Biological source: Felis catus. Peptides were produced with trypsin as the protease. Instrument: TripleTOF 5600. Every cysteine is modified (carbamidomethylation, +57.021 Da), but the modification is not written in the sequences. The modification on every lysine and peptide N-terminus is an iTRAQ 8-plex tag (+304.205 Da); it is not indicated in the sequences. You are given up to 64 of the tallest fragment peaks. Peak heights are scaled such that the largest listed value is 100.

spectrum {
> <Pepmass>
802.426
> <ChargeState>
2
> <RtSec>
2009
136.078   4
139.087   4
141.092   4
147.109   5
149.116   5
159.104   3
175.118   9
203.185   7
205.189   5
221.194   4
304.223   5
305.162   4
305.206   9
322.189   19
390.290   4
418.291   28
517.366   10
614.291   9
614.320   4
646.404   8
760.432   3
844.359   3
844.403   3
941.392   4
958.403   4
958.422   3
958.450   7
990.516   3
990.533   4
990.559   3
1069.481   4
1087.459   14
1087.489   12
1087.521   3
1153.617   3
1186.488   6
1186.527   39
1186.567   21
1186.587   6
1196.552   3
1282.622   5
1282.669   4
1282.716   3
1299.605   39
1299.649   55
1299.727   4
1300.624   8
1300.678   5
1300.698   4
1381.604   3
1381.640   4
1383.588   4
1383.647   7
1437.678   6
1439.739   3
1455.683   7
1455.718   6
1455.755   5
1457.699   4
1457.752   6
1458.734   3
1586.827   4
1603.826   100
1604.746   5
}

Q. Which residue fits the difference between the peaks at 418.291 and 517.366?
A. Here the gap is 99.075, a match for valine (V) with its residue mass of 99.068.

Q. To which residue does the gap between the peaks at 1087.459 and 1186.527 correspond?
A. Subtraction gives 99.068, which matches the residue mass of valine (V) (99.068).

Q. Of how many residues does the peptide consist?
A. Length: 10 residues.

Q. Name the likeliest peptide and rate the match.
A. LVENTEYEFR, probability 99%

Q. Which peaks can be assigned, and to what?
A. y1 at 175.118, y2 at 322.189, y4 at 614.291, y7 at 958.422, y8 at 1087.459, y9 at 1186.527, b1 at 418.291, b2 at 517.366, b3 at 646.404, b4 at 760.432, b6 at 990.533, b7 at 1153.617, b8 at 1282.669, y2-NH3 at 305.162, y7-NH3 at 941.392, p at 1603.826, Y immonium at 136.078

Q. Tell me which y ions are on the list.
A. y1, y2, y4, y7, y8 and y9.

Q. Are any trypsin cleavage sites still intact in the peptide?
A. Missed cleavages: none.